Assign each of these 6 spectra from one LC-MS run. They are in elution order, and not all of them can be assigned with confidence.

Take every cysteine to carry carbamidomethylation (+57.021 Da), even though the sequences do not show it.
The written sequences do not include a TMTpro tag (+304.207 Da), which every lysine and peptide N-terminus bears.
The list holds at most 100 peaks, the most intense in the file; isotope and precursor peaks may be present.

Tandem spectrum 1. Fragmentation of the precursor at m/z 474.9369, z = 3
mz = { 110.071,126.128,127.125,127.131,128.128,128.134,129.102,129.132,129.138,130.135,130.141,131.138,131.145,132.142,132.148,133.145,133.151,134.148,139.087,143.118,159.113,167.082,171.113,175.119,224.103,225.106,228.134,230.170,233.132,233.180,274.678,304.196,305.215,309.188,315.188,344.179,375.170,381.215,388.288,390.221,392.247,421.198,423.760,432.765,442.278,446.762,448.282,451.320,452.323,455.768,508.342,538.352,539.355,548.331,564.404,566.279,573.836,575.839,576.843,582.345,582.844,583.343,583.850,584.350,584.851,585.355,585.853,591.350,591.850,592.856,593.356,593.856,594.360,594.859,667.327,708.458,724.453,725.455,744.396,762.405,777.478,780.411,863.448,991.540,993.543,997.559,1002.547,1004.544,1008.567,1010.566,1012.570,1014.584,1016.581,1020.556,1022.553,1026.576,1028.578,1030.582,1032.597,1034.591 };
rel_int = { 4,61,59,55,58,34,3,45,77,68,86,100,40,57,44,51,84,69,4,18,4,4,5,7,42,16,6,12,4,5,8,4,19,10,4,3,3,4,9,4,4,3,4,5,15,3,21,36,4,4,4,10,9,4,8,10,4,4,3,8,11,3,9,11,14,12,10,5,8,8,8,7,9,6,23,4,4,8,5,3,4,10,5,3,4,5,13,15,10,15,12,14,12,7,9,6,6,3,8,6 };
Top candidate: SRS(+79.97)GSIK (0.90)
Formula: C45[13C]14H106N13[15N]4O20P | Intensity explained: 66% | Cleavages seen: 5 of 6 | Protein match: Serine/arginine-rich splicing factor 7 (SRSF7, Q16629) | Protein positions: 179-185 | Species: Homo sapiens | Residues whose order the peaks leave open: G4-S5
Explained peaks: y_1 at 451.32 | y_2 at 564.40 | y_4 at 708.46 | b_1 at 392.25 | b_2^2 at 274.68 | y_5-98 at 777.48 | b_3-98^2 at 309.19 | b_5-98^2 at 381.22 | b_5-18^2 at 421.20 | precursor-98^3 at 442.28 | intact tag at 305.22 | tag reporter at 126.13 | tag reporter at 127.13 | tag reporter at 127.13 | tag reporter at 128.13 | tag reporter at 128.13 | tag reporter at 129.13 | tag reporter at 129.14 | tag reporter at 130.14 | tag reporter at 130.14 | tag reporter at 131.14 | tag reporter at 131.15 | tag reporter at 132.14 | tag reporter at 132.15 | tag reporter at 133.15 | tag reporter at 133.15 | tag reporter at 134.15 | y_1 isotope at 452.32

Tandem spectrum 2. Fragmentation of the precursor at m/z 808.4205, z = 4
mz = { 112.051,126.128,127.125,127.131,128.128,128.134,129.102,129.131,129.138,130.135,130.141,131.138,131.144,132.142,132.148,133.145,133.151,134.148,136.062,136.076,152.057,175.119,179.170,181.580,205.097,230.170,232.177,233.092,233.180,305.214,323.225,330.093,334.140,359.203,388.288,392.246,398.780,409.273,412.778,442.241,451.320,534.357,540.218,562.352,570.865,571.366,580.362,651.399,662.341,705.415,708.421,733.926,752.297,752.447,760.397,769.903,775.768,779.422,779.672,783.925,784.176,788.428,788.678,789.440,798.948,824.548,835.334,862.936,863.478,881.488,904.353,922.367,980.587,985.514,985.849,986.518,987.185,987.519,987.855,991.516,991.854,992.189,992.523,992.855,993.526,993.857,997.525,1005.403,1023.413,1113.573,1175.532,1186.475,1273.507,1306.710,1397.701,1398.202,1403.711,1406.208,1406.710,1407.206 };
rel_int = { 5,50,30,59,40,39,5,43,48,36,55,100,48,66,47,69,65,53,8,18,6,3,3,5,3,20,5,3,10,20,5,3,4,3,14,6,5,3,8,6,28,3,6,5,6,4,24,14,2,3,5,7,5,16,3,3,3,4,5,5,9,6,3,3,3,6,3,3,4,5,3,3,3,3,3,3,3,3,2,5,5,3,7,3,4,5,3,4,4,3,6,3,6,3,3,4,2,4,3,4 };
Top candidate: SKPS(+79.97)SSEEDEGPGDKQEK (0.45) / SKPSS(+79.97)SEEDEGPGDKQEK (0.45)
Positional isomers that this scan does not fully resolve.
Protein match: DNA repair protein complementing XP-C cells (XPC, Q01831) | Protein positions: 394-411 | Species: Homo sapiens
Explained peaks for the leading candidate: y_1 at 451.32 | y_2 at 580.36 | y_3 at 708.42 | y_4^2 at 570.87 | y_7^2 at 705.42 | y_8^2 at 733.93 | b_1 at 392.25 | b_2 at 824.55 | b_2^2 at 412.78 | y_2-18 at 562.35 | precursor-98^4 at 783.93 | intact tag at 305.21 | tag reporter at 126.13 | tag reporter at 127.13 | tag reporter at 127.13 | tag reporter at 128.13 | tag reporter at 128.13 | tag reporter at 129.13 | tag reporter at 129.14 | tag reporter at 130.14 | tag reporter at 130.14 | tag reporter at 131.14 | tag reporter at 131.14 | tag reporter at 132.14 | tag reporter at 132.15 | tag reporter at 133.15 | tag reporter at 133.15 | tag reporter at 134.15 | y_4^2 isotope at 571.37 | precursor-98^4 isotope at 784.18

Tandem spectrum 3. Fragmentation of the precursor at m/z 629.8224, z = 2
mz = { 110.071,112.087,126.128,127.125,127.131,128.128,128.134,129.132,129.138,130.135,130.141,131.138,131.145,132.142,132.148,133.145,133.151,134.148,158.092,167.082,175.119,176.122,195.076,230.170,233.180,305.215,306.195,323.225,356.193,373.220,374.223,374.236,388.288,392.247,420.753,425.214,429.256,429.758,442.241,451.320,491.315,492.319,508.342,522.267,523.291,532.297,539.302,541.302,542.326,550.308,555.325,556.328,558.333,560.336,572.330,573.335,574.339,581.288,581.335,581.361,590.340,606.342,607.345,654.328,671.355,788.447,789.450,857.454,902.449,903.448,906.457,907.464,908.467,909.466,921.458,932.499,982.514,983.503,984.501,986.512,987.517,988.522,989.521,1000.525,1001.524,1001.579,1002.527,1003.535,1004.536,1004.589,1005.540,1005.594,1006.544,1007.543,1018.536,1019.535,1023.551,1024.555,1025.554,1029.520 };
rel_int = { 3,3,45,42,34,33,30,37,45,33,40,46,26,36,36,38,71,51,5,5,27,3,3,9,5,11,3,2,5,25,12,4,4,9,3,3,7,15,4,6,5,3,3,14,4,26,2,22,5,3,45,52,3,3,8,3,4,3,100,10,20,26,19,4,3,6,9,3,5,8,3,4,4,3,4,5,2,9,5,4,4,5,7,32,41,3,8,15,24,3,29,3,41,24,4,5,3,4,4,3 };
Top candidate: SVDIS(+79.97)PTR (0.99)
Formula: C44[13C]7H89N12[15N]2O20P | Intensity explained: 55% | Cleavages seen: 5 of 7 | Protein match: FERM domain-containing protein 4A (FRMD4A, Q9P2Q2) | Protein positions: 690-697 | Species: Homo sapiens | Residues whose order the peaks leave open: I4-S5, P6-T7
Explained peaks: y_1 at 175.12 | y_3 at 373.22 | b_1 at 392.25 | b_2 at 491.32 | b_3 at 606.34 | y_1-17 at 158.09 | y_3-17 at 356.19 | y_4-98 at 442.24 | y_5-98 at 555.33 | b_5-98 at 788.45 | R-17 immonium at 112.09 | intact tag at 305.22 | tag reporter at 126.13 | tag reporter at 127.13 | tag reporter at 127.13 | tag reporter at 128.13 | tag reporter at 128.13 | tag reporter at 129.13 | tag reporter at 129.14 | tag reporter at 130.14 | tag reporter at 130.14 | tag reporter at 131.14 | tag reporter at 131.15 | tag reporter at 132.14 | tag reporter at 132.15 | tag reporter at 133.15 | tag reporter at 133.15 | tag reporter at 134.15 | y_1 isotope at 176.12 | y_3 isotope at 374.22 | b_2 isotope at 492.32 | b_3 isotope at 607.35

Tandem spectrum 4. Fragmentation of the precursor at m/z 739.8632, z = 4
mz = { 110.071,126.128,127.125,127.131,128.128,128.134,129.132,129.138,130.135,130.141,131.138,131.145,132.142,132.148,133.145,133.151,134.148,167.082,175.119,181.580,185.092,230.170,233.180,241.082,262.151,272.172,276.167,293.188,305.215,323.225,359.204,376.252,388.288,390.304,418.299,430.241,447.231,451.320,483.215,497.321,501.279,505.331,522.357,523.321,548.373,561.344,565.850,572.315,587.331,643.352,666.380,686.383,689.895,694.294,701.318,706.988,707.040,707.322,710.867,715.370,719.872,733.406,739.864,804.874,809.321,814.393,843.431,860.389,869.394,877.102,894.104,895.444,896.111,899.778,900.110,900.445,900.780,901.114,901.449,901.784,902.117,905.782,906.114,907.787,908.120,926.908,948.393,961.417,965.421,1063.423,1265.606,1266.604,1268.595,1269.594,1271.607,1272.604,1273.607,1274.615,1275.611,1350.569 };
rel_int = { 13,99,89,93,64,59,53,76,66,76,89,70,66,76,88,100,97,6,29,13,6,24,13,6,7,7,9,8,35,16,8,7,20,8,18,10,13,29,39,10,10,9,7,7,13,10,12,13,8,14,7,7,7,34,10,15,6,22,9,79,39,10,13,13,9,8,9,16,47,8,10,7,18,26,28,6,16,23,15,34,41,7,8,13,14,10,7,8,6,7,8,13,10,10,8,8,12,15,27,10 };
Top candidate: LSKS(+79.97)DEQLSSLDRDSGQCSR (0.95)
Formula: C104[13C]14H201N32[15N]4O47PS | Intensity explained: 67% | Cleavages seen: 10 of 19 | Protein match: Rap guanine nucleotide exchange factor 1 (RAPGEF1, Q13905) | Protein positions: 357-376 | Species: Homo sapiens | Residues whose order the peaks leave open: K3-S4, Q7-D12, S15-C18
Explained peaks: y_1 at 175.12 | y_2 at 262.15 | y_6 at 694.29 | y_7 at 809.32 | y_8 at 965.42 | y_8^2 at 483.22 | y_14^2 at 804.87 | y_15^2 at 869.39 | y_16^2 at 926.91 | b_1 at 418.30 | b_2 at 505.33 | y_8-17 at 948.39 | y_9-17 at 1063.42 | y_12-17 at 1350.57 | y_15-18^2 at 860.39 | y_17-98^2 at 961.42 | b_5-98^2 at 561.34 | b_7-98^2 at 689.90 | a_1 at 390.30 | precursor-98^4 at 715.37 | precursor^4 at 739.86 | intact tag at 305.22 | tag reporter at 126.13 | tag reporter at 127.13 | tag reporter at 127.13 | tag reporter at 128.13 | tag reporter at 128.13 | tag reporter at 129.13 | tag reporter at 129.14 | tag reporter at 130.14 | tag reporter at 130.14 | tag reporter at 131.14 | tag reporter at 131.15 | tag reporter at 132.14 | tag reporter at 132.15 | tag reporter at 133.15 | tag reporter at 133.15 | tag reporter at 134.15

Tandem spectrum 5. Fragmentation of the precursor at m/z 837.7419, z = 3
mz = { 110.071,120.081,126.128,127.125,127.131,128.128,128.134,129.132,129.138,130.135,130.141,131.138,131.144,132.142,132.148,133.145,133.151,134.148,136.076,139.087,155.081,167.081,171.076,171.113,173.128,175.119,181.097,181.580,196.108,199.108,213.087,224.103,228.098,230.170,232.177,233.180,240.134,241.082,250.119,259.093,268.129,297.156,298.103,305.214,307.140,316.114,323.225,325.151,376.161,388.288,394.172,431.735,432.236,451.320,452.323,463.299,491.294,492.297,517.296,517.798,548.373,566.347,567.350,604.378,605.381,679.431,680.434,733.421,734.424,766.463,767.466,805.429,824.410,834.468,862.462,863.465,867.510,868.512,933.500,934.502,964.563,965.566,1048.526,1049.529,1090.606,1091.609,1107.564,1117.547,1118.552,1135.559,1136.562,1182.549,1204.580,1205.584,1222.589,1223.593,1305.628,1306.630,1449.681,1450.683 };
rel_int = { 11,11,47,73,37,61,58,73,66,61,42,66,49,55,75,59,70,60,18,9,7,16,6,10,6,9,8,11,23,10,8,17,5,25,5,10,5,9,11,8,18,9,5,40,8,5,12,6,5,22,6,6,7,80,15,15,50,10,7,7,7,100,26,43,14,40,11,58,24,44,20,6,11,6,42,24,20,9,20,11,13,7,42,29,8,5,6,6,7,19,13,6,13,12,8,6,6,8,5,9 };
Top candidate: WLEEADSSTGS(+79.97)PTSIDK (0.99)
Formula: C93[13C]14H170N21[15N]4O41P | Intensity explained: 85% | Cleavages seen: 14 of 16 | Residues whose order the peaks leave open: T9-S11
Explained peaks: y_1 at 451.32 | y_2 at 566.35 | y_3 at 679.43 | y_4 at 766.46 | y_5 at 867.51 | y_6 at 964.56 | b_1 at 491.29 | b_2 at 604.38 | b_3 at 733.42 | b_4 at 862.46 | b_5 at 933.50 | b_6 at 1048.53 | b_7 at 1135.56 | b_8 at 1222.59 | y_7-98^2 at 517.30 | y_8-98 at 1090.61 | b_7-18 at 1117.55 | b_8-18 at 1204.58 | b_9-18 at 1305.63 | b_11-98 at 1449.68 | a_1 at 463.30 | a_4 at 834.47 | a_7 at 1107.56 | internal-PT-28 at 171.11 | internal-PT-18 at 181.10 | internal-PT at 199.11 | internal-EE-18 at 241.08 | internal-EE at 259.09 | internal-EAD-18 at 298.10 | internal-EAD at 316.11 | intact tag at 305.21 | tag reporter at 126.13 | tag reporter at 127.13 | tag reporter at 127.13 | tag reporter at 128.13 | tag reporter at 128.13 | tag reporter at 129.13 | tag reporter at 129.14 | tag reporter at 130.14 | tag reporter at 130.14 | tag reporter at 131.14 | tag reporter at 131.14 | tag reporter at 132.14 | tag reporter at 132.15 | tag reporter at 133.15 | tag reporter at 133.15 | tag reporter at 134.15 | y_1 isotope at 452.32 | b_1 isotope at 492.30 | y_7-98^2 isotope at 517.80 | y_2 isotope at 567.35 | b_2 isotope at 605.38 | y_3 isotope at 680.43 | b_3 isotope at 734.42 | y_4 isotope at 767.47 | b_4 isotope at 863.47 | y_5 isotope at 868.51 | b_5 isotope at 934.50 | y_6 isotope at 965.57 | b_6 isotope at 1049.53 | y_8-98 isotope at 1091.61 | b_7-18 isotope at 1118.55 | b_7 isotope at 1136.56 | b_8-18 isotope at 1205.58 | b_8 isotope at 1223.59 | b_9-18 isotope at 1306.63 | b_11-98 isotope at 1450.68

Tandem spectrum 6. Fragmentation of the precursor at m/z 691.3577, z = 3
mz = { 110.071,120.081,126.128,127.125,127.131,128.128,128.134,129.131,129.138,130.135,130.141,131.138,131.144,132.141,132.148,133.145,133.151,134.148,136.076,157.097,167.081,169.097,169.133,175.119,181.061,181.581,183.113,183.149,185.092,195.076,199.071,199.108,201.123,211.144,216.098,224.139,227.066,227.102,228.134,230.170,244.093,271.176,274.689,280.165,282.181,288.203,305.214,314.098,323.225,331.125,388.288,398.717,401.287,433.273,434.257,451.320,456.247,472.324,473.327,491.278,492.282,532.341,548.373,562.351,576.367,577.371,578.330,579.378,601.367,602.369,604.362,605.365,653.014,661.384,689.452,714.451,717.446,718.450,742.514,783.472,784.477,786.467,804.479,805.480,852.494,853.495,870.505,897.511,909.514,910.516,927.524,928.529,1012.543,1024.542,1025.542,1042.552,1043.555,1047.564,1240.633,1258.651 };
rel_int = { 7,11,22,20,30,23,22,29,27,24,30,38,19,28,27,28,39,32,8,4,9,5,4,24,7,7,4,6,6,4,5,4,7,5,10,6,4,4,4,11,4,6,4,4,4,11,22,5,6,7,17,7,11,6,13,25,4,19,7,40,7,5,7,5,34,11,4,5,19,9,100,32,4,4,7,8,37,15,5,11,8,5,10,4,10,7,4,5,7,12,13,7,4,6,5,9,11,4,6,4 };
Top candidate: EGLISQDGSS(+79.97)LEALLR (0.85) / EGLISQDGS(+79.97)SLEALLR (0.10)
Positional isomers that this scan does not fully resolve.
Formula: C79[13C]7H148N21[15N]2O33P | Intensity explained: 76% | Cleavages seen: 12 of 15 | Protein match: Zinc finger protein ubi-d4 (DPF2, Q92785) | Protein positions: 109-124 | Species: Homo sapiens | Residues whose order the peaks leave open: Q6-D7, G8-S10
Explained peaks for the leading candidate: y_1 at 175.12 | y_2 at 288.20 | y_3 at 401.29 | y_4 at 472.32 | y_5 at 601.37 | y_6 at 714.45 | b_1 at 434.26 | b_2 at 491.28 | b_3 at 604.36 | b_4 at 717.45 | b_5 at 804.48 | b_7 at 1047.56 | y_2-17 at 271.18 | y_7-98 at 783.47 | y_8-98 at 870.51 | y_9-98 at 927.52 | y_10-98 at 1042.55 | b_5-18 at 786.47 | a_3 at 576.37 | a_4 at 689.45 | internal-IS-18 at 183.11 | internal-IS at 201.12 | internal-SQ at 216.10 | internal-QD at 244.09 | internal-SQD at 331.13 | intact tag at 305.21 | tag reporter at 126.13 | tag reporter at 127.13 | tag reporter at 127.13 | tag reporter at 128.13 | tag reporter at 128.13 | tag reporter at 129.13 | tag reporter at 129.14 | tag reporter at 130.14 | tag reporter at 130.14 | tag reporter at 131.14 | tag reporter at 131.14 | tag reporter at 132.14 | tag reporter at 132.15 | tag reporter at 133.15 | tag reporter at 133.15 | tag reporter at 134.15 | y_4 isotope at 473.33 | b_2 isotope at 492.28 | a_3 isotope at 577.37 | y_5 isotope at 602.37 | b_3 isotope at 605.37 | b_4 isotope at 718.45 | y_7-98 isotope at 784.48 | b_5 isotope at 805.48 | y_9-98 isotope at 928.53 | y_10-98 isotope at 1043.56

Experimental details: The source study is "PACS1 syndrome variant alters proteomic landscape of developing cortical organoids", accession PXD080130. The biological source of the sample is Homo sapiens. Organoids were sonicated and digested with trypsin on S-Traps, then labelled in five TMTpro 16-plexes with a pooled reference channel. Peptides were split for high-pH reverse-phase fractionation (8 fractions) and Fe-NTA phosphopeptide enrichment (5 fractions), then analysed on an Orbitrap Fusion Lumos. Sample details: material: cortical organoids. Proteins were proteolysed with trypsin. The measurements used Orbitrap Fusion Lumos as the mass spectrometer and HCD for fragmentation.